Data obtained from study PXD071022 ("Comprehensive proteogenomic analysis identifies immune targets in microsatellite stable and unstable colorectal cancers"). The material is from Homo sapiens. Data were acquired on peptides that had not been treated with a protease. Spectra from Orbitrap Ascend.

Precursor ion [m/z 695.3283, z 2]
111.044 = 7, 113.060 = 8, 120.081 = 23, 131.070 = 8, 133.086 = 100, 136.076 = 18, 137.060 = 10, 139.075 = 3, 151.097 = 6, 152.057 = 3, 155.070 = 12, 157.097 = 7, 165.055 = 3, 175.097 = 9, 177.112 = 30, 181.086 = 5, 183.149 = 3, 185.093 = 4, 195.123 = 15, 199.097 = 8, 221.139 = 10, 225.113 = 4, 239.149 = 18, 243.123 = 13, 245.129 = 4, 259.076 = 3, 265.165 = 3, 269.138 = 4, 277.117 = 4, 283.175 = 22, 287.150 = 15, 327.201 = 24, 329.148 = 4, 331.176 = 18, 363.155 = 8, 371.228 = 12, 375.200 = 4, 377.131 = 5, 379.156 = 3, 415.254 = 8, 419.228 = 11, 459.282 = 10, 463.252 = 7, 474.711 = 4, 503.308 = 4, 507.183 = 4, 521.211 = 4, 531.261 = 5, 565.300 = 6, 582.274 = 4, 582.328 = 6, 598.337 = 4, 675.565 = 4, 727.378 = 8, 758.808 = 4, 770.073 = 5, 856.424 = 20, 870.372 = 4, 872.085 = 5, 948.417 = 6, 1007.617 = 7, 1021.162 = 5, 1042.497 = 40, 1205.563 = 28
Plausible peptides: {"SPYWEERIFY": "almost certain"}
Modified residues: none; Elemental formula: C68H88N14O18; Mass error: +1.4 ppm; Intensity explained: 25%; Bonds covered: 7 of 9; Protein match: Ubiquitin carboxyl-terminal hydrolase CYLD (CYLD, Q9NQC7); Residues whose order the peaks leave open: S1-P2, F9-Y10
Fragment assignments: y7 1042.497 | y8 1205.563 | Imm-F 120.081 | y6 856.424 | Imm-Y 136.076 | y5 727.378 | a2 157.097 | b7 948.417 | b8²⁺ 531.261 | b2 185.093 | y4 598.337 | y2 329.148 | b7²⁺ 474.711